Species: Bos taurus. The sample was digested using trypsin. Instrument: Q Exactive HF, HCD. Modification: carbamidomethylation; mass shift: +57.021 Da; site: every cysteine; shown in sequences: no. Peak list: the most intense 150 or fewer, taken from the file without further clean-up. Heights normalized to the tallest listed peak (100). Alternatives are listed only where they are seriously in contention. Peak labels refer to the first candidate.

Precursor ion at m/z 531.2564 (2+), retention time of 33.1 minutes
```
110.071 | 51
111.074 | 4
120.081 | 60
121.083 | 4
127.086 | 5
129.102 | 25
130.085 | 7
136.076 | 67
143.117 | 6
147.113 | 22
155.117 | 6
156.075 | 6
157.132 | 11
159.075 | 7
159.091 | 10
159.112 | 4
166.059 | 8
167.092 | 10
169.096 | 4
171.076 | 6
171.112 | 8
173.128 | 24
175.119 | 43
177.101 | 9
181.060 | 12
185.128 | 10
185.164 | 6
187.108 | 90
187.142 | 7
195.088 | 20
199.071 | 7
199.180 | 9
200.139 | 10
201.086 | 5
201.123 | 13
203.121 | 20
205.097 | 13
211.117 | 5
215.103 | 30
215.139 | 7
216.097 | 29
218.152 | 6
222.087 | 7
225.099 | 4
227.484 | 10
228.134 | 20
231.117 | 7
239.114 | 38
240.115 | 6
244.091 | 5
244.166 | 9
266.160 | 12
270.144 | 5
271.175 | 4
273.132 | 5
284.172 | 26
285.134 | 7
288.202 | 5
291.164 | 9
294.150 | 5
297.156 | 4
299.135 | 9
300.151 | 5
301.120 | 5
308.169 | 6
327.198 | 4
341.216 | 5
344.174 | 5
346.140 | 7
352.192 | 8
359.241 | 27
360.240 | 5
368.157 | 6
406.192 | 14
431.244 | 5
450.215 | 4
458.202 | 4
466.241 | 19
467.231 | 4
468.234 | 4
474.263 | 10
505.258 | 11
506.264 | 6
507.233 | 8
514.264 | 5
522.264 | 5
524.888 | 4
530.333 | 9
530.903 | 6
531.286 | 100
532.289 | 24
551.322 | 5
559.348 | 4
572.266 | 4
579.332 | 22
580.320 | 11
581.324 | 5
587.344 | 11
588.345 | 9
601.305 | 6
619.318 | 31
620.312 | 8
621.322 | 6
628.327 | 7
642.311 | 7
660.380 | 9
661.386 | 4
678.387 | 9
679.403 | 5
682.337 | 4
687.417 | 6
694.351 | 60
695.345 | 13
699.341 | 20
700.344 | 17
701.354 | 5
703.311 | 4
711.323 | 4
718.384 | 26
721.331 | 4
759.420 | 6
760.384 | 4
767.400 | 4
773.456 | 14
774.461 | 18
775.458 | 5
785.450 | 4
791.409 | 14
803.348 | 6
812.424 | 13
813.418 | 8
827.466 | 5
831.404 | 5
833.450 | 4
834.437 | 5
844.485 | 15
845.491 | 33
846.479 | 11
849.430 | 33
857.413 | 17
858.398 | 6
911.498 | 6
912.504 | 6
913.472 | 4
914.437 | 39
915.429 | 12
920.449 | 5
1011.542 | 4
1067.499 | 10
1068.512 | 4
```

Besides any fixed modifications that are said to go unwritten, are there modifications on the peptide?
No, none.

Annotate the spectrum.
imm. Y 136.076, imm. F 120.081, y6 694.351, y1 175.119, y8 914.437, y3 359.241, y7 857.413, b2 205.097, y4 474.263, a2 177.101, b3 368.157, y2 288.202, y5-NH3 514.264, y3 isotope 360.240, int(GDA) 244.091, y2-NH3 271.175, imm. F isotope 121.083

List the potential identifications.
1) FGYYGDALR [confident]